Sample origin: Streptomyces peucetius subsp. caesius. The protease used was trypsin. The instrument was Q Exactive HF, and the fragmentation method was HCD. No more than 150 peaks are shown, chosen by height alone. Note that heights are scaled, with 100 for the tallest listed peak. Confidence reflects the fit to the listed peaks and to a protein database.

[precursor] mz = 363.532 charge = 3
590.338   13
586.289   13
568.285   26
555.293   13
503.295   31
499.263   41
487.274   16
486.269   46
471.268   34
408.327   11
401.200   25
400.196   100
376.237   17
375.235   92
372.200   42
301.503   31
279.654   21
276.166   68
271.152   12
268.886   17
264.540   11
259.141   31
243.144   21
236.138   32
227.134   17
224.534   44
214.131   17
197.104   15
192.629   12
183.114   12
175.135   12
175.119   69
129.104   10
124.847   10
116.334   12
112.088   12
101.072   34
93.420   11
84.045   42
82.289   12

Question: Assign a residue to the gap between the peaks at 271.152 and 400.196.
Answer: The step is 129.044; glutamate (E) has residue mass 129.043 and matches it.

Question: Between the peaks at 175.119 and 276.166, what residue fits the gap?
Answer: The gap equals 101.047 and corresponds to threonine (T), which has a residue mass of 101.048.

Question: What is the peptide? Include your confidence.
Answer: GRGEVSQVTR - very strong, 99%

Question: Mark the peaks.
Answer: [(84.045, "E-H2O immonium"), (101.072, "Q immonium"), (112.088, "R-NH3 immonium"), (175.119, "y1"), (197.104, "b2-NH3"), (214.131, "b2"), (243.144, "y4-H2O++"), (259.141, "y2-NH3"), (271.152, "b3"), (276.166, "y2"), (372.200, "a4"), (375.235, "y3"), (376.237, "y3 isotope"), (400.196, "b4"), (401.200, "b4 isotope"), (471.268, "a5"), (486.269, "y4-NH3"), (487.274, "y4-NH3 isotope"), (499.263, "b5"), (503.295, "y4"), (568.285, "b6-H2O"), (586.289, "b6"), (590.338, "y5")]

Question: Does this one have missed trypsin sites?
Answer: No cut occurred after R2, so the count is 1.

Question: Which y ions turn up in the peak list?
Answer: y1, y2, y3, y4 and y5.

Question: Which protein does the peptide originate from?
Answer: Chaperone protein DnaJ (dnaJ, A0ABY6I510), residues 165 to 174.

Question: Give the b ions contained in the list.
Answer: b2, b3, b4, b5 and b6.